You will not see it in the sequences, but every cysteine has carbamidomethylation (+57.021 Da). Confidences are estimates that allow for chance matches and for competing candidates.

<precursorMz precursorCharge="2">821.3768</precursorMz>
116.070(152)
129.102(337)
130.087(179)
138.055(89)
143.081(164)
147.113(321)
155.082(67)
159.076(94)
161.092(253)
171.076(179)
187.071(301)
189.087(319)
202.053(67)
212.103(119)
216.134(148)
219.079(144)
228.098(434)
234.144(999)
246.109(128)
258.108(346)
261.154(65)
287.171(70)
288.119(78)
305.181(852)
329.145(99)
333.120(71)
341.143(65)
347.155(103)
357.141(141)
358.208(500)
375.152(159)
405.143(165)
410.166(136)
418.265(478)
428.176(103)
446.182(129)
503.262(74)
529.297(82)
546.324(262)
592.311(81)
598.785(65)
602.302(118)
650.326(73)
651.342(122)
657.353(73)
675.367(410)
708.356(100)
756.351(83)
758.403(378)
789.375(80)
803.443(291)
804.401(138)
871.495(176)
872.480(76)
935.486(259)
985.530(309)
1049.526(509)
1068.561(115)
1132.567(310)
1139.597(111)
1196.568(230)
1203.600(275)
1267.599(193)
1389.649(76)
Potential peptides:
1. STGEAM(+15.99)NLM(+15.99)EQLASK: confident, 99%
PTMs: oxidation on M6 and oxidation on M9; Theoretical neutral mass: 1640.7386 Da; Share of listed intensity explained: 76%; Backbone bonds with an ion: 12 of 14
Assigned peaks: {"129.102": "y1-H2O+", "130.087": "y1-NH3+", "147.113": "y1+", "159.076": "int(TG)", "161.092": "a2+", "171.076": "b2-H2O+", "187.071": "int(GE)", "189.087": "b2+", "216.134": "y2-H2O+", "219.079": "int(AM(+15.99))", "228.098": "b3-H2O+", "234.144": "y2+", "246.109": "b3+", "258.108": "int(EQ)", "287.171": "y3-H2O+", "288.119": "int(TGE)", "305.181": "y3+", "333.120": "int(AM(+15.99)N)", "347.155": "a4+", "357.141": "b4-H2O+", "375.152": "b4+", "405.143": "int(M(+15.99)EQ)", "418.265": "y4+", "428.176": "b5-H2O+", "529.297": "y5-NH3+", "546.324": "y5+", "598.785": "y10++", "657.353": "y6-H2O+", "675.367": "y6+", "756.351": "b8-CH4SO+", "758.403": "y7-CH4SO+", "789.375": "prec-CH4SO++", "935.486": "y8+", "985.530": "y9-CH4SO+", "1049.526": "y9+", "1132.567": "y10-CH4SO+", "1196.568": "y10+", "1203.600": "y11-CH4SO+", "1267.599": "y11+"}

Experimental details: Protease for the digest: trypsin. Acquisition: HCD on Q Exactive.